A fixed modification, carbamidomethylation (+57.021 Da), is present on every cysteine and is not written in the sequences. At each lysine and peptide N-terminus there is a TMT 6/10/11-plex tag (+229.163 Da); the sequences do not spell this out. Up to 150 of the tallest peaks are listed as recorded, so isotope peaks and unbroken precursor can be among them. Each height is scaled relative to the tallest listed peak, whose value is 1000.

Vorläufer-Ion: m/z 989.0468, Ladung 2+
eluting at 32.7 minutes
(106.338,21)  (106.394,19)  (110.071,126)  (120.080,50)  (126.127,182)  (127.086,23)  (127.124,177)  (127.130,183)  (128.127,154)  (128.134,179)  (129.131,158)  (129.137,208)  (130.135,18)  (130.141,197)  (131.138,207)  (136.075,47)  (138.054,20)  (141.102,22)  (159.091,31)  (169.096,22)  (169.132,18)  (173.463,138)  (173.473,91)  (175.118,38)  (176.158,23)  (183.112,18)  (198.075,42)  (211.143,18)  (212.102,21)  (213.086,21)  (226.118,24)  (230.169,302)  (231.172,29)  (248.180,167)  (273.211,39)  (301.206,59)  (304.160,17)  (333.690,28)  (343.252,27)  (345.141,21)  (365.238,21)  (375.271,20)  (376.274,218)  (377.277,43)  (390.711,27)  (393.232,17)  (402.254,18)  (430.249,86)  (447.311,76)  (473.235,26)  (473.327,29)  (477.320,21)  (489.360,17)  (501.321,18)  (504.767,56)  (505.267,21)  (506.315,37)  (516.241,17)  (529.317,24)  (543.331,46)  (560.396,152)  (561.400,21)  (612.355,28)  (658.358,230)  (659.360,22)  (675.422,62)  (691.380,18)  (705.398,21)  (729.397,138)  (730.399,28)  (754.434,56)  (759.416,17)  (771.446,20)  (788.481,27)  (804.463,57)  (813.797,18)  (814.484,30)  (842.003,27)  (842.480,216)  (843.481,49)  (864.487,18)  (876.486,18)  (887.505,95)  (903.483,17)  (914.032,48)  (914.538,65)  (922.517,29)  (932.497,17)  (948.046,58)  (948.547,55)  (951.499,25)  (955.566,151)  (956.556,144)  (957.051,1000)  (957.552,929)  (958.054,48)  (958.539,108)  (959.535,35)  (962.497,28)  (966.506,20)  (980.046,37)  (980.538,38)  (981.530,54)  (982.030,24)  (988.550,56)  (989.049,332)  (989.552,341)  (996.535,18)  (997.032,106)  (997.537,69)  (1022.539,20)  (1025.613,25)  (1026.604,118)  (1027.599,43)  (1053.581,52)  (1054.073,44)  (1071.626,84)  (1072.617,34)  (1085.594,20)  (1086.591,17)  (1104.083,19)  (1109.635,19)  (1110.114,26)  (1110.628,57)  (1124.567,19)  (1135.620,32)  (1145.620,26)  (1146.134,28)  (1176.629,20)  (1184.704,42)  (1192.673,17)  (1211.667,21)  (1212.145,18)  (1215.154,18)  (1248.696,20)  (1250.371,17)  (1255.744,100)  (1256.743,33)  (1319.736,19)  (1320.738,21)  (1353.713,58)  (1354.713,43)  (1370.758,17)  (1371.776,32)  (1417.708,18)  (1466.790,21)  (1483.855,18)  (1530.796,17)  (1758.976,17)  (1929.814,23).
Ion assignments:
mz,ion
126.127,reporter ion
127.124,reporter ion
127.130,reporter ion
128.127,reporter ion
128.134,reporter ion
129.131,reporter ion
129.137,reporter ion
130.135,reporter ion
130.141,reporter ion
131.138,reporter ion
230.169,intact tag
231.172,intact tag+i
273.211,a1
301.206,b1
376.274,y1
377.277,y1+i
402.254,a2
430.249,b2
447.311,y2
543.331,b3
560.396,y3
561.400,y3+i
658.358,b4
659.360,b4+i
675.422,y4
729.397,b5
730.399,b5+i
804.463,y5
814.484,a6
842.480,b6
843.481,b6+i
887.505,y6-CH4SO
951.499,y6
955.566,b7
957.051,prec-CH4SO²⁺
957.552,prec-CH4SO²⁺+i
958.054,prec-CH4SO²⁺+2i
958.539,y7-CH4SO
959.535,y7-CH4SO+i
980.046,prec-H2O²⁺
989.049,prec²⁺
989.552,prec²⁺+i
1022.539,y7
1026.604,b8
1027.599,b8+i
1071.626,y8-CH4SO
1109.635,b9-CH4SO
1135.620,y8
1184.704,y9-CH4SO
1248.696,y9
1255.744,y10-CH4SO
1256.743,y10-CH4SO+i
1319.736,y10
1320.738,y10+i
1353.713,b11-CH4SO
1354.713,b11-CH4SO+i
1417.708,b11
1466.790,b12-CH4SO
1483.855,y12-CH4SO
1530.796,b12
Assignment: AELDALLAM(+15.99)EDLAK, 99%
PTMs: oxidation on M9
Calculated monoisotopic mass: 1976.0906 Da
Precursor error: -5.8 ppm
Cleavages seen: 13 of 13
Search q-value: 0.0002
From protein: Small COPII coat GTPase SAR1 (CTHT_0024190, G0S5B2)
Position in protein: 108-121
Observed mass: 1976.079 Da
Residues whose order the peaks leave open: none

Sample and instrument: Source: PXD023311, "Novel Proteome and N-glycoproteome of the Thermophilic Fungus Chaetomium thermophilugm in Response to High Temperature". Material from Thermochaetoides thermophila was analysed. Recorded for this sample: strain: CGMCC 3.17990; material: mycelium; medium: CCM medium; time: 3 days growth; temperature: 30, 50 and 55 °C mixed in one TMT set; fraction: 14. Enzymatic digestion was performed using trypsin. Tandem mass spectra were obtained on Q Exactive Plus by means of HCD fragmentation.